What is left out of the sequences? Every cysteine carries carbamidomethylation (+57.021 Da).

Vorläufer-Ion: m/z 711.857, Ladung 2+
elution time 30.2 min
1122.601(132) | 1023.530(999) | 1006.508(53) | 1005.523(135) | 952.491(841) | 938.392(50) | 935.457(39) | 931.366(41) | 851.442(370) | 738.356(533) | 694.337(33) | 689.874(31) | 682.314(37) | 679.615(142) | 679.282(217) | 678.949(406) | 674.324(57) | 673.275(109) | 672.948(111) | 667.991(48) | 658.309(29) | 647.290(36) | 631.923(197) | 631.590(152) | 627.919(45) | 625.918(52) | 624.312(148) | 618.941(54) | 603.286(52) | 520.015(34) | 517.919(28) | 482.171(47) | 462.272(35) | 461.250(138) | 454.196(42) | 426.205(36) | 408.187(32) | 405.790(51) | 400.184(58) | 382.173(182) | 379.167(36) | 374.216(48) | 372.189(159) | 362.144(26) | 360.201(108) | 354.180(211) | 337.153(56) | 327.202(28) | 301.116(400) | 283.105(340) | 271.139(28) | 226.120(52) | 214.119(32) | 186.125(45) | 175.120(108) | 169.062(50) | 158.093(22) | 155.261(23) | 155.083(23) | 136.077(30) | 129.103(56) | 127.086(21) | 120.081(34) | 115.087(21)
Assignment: EGNVATINYTGQR
Match probability: 0.99
Formula: C59H95N19O22
Calculated mass: 1421.6899 Da
Explained intensity: 65%
Neutral mass: 1421.699 Da
Order taken from the database: E1-N3, G11-Q12
Peak identities:
- Imm-Y, 136.077
- y1-NH3, 158.093
- b2-H2O, 169.062
- y1, 175.120
- internal NV-CO, 186.125
- internal NV, 214.119
- internal GNV, 271.139
- b3-H2O, 283.105
- b3, 301.116
- y3, 360.201
- a4, 372.189
- internal NYT, 379.167
- b4-H2O, 382.173
- b4, 400.184
- b5-NH3, 454.196
- y4, 461.250
- y5, 624.312
- y6, 738.356
- y7, 851.442
- y8-NH3, 935.457
- y8, 952.491
- y9-H2O, 1005.523
- y9-NH3, 1006.508
- y9, 1023.530
- y10, 1122.601

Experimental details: Taxon: Homo sapiens. Frag. method: HCD.